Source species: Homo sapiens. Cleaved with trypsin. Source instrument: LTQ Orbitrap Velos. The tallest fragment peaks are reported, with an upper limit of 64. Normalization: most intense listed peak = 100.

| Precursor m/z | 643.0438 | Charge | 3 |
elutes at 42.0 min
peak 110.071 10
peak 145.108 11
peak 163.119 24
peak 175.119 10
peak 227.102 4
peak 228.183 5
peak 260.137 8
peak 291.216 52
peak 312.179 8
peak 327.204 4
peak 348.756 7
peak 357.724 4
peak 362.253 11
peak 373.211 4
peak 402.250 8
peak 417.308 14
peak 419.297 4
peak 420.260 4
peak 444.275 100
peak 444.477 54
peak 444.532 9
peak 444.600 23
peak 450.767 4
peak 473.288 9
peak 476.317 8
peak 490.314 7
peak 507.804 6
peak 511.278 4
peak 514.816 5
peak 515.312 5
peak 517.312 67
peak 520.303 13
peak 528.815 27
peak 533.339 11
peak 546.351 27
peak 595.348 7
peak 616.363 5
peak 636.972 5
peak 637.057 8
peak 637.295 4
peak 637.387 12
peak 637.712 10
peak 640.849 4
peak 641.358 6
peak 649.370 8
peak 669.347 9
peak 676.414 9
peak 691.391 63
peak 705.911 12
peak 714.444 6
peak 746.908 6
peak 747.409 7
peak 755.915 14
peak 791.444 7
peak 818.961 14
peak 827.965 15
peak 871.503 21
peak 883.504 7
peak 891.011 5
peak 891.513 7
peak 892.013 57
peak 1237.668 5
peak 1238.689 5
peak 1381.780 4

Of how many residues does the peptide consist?
Number of residues: 13.

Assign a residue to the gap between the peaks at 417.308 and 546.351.
Difference 129.043, in line with glutamate (E) (residue mass 129.043).

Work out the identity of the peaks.
291.216: y1, 420.260: y2, 517.312: y3, 871.503: y7, 1381.780: y11, 691.391: y11^2+, 755.915: y12^2+, 417.308: b1, 546.351: b2, 714.444: b4, 357.724: b4^2+, 450.767: b5^2+, 528.815: b6^2+, 649.370: b9^2+, 705.911: b10^2+, 818.961: b12^2+, 402.250: y2-H2O, 746.908: y12-H2O^2+, 883.504: b5-NH3, 520.303: b6-NH3^2+, 640.849: b9-NH3^2+, 227.102: internal-EP, 511.278: internal-PAWR, 145.108: whole tag, 641.358: b9-NH3^2+ iso1, 747.409: y12-H2O^2+ iso1

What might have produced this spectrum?
(itraq4)-K(itraq4)EPAWRPSGIPEK(itraq4)
Match confidence: firm, 99%
Next best: nothing close